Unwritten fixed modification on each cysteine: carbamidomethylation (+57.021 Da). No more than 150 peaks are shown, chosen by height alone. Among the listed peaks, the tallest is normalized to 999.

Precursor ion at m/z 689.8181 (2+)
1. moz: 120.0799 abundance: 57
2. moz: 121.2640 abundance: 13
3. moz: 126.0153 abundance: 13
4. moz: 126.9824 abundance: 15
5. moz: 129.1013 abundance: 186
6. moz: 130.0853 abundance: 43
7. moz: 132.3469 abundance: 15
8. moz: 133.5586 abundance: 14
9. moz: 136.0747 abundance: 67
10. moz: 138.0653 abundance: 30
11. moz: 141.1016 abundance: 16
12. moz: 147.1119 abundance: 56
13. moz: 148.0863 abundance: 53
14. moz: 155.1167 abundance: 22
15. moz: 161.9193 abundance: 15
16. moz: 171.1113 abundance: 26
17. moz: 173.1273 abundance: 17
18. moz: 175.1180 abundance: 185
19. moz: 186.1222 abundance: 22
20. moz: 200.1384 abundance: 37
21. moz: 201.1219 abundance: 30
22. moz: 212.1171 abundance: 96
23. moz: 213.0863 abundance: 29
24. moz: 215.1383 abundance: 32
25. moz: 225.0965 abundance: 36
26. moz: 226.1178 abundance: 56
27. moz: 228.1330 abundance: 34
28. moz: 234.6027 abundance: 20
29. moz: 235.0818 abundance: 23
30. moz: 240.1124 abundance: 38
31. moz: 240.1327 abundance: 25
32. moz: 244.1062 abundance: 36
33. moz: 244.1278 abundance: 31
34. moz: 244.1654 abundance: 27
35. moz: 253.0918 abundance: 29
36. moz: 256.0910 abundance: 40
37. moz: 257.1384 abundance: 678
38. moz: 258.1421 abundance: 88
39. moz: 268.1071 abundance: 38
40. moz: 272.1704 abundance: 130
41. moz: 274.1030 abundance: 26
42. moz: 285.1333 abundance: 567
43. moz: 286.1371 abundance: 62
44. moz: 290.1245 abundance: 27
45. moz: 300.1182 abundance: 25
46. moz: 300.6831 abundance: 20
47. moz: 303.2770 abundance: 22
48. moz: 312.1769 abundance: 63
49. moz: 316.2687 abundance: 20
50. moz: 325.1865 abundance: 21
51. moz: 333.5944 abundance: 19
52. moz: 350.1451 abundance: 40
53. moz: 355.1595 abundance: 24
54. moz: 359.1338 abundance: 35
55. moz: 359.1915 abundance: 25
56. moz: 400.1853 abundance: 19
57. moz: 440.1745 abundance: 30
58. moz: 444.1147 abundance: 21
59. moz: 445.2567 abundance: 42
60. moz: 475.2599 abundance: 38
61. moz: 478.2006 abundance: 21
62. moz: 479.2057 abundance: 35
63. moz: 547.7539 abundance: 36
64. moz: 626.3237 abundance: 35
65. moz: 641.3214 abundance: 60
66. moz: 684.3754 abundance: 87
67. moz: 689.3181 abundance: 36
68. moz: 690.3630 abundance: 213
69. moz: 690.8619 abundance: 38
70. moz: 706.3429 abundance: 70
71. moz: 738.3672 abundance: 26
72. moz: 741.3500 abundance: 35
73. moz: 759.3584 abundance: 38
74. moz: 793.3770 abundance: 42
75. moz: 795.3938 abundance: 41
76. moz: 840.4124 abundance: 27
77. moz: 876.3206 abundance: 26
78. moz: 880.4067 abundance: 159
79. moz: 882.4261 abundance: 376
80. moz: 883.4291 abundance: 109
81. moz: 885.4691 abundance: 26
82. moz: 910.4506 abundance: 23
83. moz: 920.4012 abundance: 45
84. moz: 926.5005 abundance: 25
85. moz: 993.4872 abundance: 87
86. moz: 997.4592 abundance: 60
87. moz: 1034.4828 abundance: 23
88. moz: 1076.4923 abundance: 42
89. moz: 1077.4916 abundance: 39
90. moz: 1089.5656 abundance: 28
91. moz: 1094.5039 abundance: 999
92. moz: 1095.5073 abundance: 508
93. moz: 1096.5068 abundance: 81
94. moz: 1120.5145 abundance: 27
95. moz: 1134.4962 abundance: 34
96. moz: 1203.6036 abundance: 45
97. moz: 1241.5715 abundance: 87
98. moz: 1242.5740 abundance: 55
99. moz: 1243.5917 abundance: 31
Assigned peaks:
y1	175.12
y6	738.37
y7	795.39
y8	882.43
y9	997.46
y10	1094.50
y10++	547.75
y11	1241.57
b2	285.13
y10-H2O	1076.49
b4-H2O	479.21
a2	257.14
LG internal	171.11
PD internal	213.09
PDS internal	300.12
imm F	120.08
imm Y	136.07
a2 iso1	258.14
b2 iso1	286.14
y8 iso1	883.43
y10-H2O iso1	1077.49
y10 iso1	1095.51
y10 iso2	1096.51
y11 iso1	1242.57
What it could be:
1) HFPDSGTYLGER, 99%
Precursor error: -7.0 ppm
Backbone bonds with an ion: 7 of 11
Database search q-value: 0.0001
Organism: Flavobacterium johnsoniae
Observed mass: 1377.622 Da
Order not fixed by the main ion series: T7-E11

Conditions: Sample source (organism): Flavobacterium johnsoniae UW101. Proteolytic enzyme: trypsin. The spectra were recorded on Orbitrap Fusion Lumos.